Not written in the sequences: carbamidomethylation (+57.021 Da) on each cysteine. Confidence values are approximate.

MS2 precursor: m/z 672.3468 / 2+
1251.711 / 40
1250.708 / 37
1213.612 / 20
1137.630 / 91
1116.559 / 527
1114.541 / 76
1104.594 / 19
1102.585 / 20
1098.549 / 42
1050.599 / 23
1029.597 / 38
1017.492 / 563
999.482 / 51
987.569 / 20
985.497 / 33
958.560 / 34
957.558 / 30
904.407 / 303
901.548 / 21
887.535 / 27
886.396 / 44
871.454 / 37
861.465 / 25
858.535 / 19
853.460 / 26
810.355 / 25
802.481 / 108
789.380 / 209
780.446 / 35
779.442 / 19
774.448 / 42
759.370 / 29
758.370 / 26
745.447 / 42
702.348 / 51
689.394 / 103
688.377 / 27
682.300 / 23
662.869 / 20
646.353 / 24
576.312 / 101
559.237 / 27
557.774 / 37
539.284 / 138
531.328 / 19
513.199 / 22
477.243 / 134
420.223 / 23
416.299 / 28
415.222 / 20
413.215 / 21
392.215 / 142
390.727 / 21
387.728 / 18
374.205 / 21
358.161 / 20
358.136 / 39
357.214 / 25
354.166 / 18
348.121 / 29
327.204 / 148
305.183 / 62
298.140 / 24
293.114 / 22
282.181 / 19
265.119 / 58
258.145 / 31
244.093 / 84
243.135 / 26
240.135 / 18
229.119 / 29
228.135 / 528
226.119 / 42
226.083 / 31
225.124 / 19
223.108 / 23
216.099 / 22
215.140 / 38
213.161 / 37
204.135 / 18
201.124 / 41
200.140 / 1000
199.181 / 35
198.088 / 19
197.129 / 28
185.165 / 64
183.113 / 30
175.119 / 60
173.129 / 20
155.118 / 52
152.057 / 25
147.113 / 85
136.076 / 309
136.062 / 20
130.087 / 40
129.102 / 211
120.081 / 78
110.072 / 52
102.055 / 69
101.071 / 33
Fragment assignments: none
Best hit: no peptide assigned

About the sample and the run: Organism of origin: Borreliella burgdorferi.